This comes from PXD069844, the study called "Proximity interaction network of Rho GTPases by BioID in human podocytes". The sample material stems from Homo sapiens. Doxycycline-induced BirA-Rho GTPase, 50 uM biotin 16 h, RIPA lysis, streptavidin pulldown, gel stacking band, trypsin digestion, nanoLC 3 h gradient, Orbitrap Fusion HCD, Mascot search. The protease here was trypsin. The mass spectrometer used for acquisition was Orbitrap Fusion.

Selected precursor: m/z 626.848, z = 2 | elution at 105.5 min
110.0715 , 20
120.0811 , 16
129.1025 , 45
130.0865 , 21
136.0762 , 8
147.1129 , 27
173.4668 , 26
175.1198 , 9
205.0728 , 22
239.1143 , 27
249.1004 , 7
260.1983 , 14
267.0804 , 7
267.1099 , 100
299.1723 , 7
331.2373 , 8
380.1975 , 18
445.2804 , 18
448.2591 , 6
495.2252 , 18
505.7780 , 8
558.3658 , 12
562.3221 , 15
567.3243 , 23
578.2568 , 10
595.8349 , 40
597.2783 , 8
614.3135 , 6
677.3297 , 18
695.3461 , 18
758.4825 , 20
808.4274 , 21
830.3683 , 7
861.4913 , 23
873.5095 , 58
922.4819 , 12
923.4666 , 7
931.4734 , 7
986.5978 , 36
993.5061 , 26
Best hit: [+27.9949]-THIDTVINALK, fairly high, 85%; alternatively something else, very low, 15%
Mods: formylation on the N-terminus
Formula: C55H93N15O18
Intensity explained: 70%
Source protein: AP-2 complex subunit alpha-1 (AP2A1, O95782)
Position in protein: 368-378
Protein's organism: Homo sapiens
Precursor neutral mass: 1251.681 Da
Residues whose order the peaks leave open: T1-H2, T5-V6
Fragment annotation: Imm-H (110.0715) | y1-18 (129.1025) | y1-17 (130.0865) | y1 (147.1129) | a2 (239.1143) | b2-18 (249.1004) | y2 (260.1983) | b2 (267.1099) | internal INA (299.1723) | y3 (331.2373) | b3 (380.1975) | y4 (445.2804) | b4 (495.2252) | y5 (558.3658) | b5-18 (578.2568) | b6-18 (677.3297) | b6 (695.3461) | y7 (758.4825) | b7 (808.4274) | y8 (873.5095) | b8 (922.4819) | y9 (986.5978) | b9 (993.5061)